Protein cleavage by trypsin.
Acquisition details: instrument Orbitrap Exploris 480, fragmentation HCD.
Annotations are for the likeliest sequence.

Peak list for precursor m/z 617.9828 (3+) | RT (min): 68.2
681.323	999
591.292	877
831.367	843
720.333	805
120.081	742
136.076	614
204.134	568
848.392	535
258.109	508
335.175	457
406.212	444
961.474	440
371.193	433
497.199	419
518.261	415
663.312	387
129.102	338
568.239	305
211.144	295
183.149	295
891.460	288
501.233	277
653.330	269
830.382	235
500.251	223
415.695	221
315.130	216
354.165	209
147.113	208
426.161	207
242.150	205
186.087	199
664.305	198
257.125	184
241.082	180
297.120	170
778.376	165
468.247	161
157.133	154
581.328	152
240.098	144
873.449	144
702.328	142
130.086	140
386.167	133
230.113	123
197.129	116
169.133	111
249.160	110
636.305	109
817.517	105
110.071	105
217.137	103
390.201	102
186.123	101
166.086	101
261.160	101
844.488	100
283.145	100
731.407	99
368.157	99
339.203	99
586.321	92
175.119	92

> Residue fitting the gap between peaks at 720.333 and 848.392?
The gap is 128.059, which matches glutamine (Q), residue mass 128.059.

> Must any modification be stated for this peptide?
Negative.

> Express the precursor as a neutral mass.
1850.927 Da, found by subtracting 1.00728 from the m/z and multiplying the difference by 3.

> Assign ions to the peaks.
147.113 = y1; 204.134 = y2; 335.175 = y3; 406.212 = y4; 591.292 = y6; 720.333 = y7; 848.392 = y8; 961.474 = y9; 258.109 = b2; 371.193 = b3; 518.261 = b4; 681.323 = b5; 778.376 = b6; 891.460 = b7; 129.102 = y1-H2O; 130.086 = y1-NH3; 186.123 = y2-H2O; 702.328 = y7-H2O; 830.382 = y8-H2O; 831.367 = y8-NH3; 415.695 = y8-H2O++; 240.098 = b2-H2O; 241.082 = b2-NH3; 354.165 = b3-NH3; 500.251 = b4-H2O; 501.233 = b4-NH3; 663.312 = b5-H2O; 873.449 = b7-H2O; 230.113 = a2; 653.330 = a5; 183.149 = internal-PL-CO; 186.087 = internal-GQ; 211.144 = internal-PL; 242.150 = internal-IQ; 257.125 = internal-GQA; 261.160 = internal-IF; 297.120 = internal-QEG-H2O; 315.130 = internal-QEG; 386.167 = internal-EGQA; 390.201 = internal-EIF; 581.328 = internal-PLIQE; 120.081 = imm(F); 136.076 = imm(Y)

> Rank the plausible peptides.
QEIFYPLIQEGQAMGK
Estimated confidence: high

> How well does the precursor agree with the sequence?
Calculated m/z 617.9818 implies an error of +1.6 ppm.

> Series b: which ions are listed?
b2, b3, b4, b5, b6 and b7.

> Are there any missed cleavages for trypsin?
Count: 0.

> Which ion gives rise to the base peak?
m/z 681.323 is identified as b5, representing the first 5 residues (QEIFY), charge 1+.